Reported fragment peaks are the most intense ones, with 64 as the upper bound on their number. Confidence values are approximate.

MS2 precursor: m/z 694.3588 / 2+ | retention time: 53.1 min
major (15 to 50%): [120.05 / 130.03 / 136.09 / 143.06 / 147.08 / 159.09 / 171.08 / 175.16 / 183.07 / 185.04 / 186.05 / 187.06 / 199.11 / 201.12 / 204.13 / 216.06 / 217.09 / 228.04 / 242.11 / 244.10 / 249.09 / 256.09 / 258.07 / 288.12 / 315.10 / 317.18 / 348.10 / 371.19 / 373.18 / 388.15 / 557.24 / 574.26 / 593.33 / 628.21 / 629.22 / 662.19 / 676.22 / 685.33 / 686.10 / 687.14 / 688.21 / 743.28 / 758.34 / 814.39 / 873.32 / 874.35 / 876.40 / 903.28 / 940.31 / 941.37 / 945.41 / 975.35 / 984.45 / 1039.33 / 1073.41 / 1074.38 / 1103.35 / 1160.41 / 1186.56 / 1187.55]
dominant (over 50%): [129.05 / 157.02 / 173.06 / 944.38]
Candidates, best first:
1) VGASEADAIE(+57.02)AIGK | 0.90
PTMs: carbamidomethylation on E10
Calculated monoisotopic mass: 1386.6991 Da
Mass error: +2.9 ppm
Explained intensity: 39%
Backbone bonds with an ion: 11 of 13
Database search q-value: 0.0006
Protein match: Band 7 domain-containing protein (A0A913WYE1)
Location: 322-335
Order not shown by the fragments: V1-G2, A8-I9
What each peak is: a2 at 129.05, y9 at 944.38, b2 at 157.02, y8 at 873.32, y2 at 204.13, y2-18 at 186.05, y4 at 388.15, y1 at 147.08, y5 at 574.26, y9 iso1 at 945.41, y7 at 758.34, y8 iso1 at 874.35, p-18^2 at 685.33, y10 at 1073.41, y4-17 at 371.19, y5-17 at 557.24, b9 at 814.39, b3 at 228.04, y11 at 1160.41, y3 at 317.18, b4 at 315.10

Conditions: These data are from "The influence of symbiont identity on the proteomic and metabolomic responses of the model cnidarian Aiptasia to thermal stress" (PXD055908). This sample is of Exaiptasia diaphana origin. The sample: material: host tissue fraction (symbionts removed). Digested with trypsin. Instrument: Orbitrap Fusion Lumos; fragmentation: HCD. MS2 resolution: low (0.5 m/z tolerance).